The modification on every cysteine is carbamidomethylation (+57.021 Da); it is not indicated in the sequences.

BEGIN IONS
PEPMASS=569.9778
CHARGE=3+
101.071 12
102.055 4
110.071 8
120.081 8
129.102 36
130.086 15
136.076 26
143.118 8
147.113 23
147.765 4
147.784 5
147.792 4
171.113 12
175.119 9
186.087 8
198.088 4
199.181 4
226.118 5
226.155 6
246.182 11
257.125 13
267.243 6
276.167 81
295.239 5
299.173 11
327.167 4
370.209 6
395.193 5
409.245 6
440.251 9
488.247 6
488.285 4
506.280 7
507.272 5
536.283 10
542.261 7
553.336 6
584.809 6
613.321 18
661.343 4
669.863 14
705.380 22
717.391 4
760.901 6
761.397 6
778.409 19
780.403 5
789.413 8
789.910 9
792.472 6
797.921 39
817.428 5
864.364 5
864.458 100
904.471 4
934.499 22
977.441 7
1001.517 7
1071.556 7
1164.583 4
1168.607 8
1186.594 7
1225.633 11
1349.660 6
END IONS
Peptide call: no peptide assigned
Measured neutral mass: 1706.912 Da

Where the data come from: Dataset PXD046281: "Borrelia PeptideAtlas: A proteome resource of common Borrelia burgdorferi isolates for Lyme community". The sample comes from Borreliella burgdorferi. Recorded for this sample: run type: fraction series; strain: B31-5A4; extract: total proteome, high pH reversed-phase fractionation; fraction: fraction 13.